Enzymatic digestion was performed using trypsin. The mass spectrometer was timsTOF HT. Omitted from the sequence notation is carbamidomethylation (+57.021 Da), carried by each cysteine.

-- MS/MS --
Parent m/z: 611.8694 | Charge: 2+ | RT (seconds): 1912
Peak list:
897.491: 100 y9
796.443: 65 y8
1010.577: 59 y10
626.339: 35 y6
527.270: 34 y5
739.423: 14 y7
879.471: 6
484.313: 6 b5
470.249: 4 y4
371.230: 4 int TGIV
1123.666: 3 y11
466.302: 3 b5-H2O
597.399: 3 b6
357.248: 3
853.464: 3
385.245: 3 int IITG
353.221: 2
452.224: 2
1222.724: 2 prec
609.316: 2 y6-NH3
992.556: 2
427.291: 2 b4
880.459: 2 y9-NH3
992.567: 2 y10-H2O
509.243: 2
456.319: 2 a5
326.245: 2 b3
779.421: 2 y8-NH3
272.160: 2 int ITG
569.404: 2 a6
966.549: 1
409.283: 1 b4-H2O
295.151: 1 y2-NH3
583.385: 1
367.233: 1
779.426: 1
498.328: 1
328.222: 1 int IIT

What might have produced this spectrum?
VIITGIVGGTHR (very strong)

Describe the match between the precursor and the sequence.
We calculate m/z 611.8670, so the error is +4.0 ppm.

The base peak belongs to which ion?
m/z 897.491 corresponds to y9, i.e. the last 9 residues (TGIVGGTHR), charge 1+.

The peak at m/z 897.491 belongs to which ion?
The ion y9 accounts for m/z 897.491: the last 9 residues (TGIVGGTHR), charge 1+.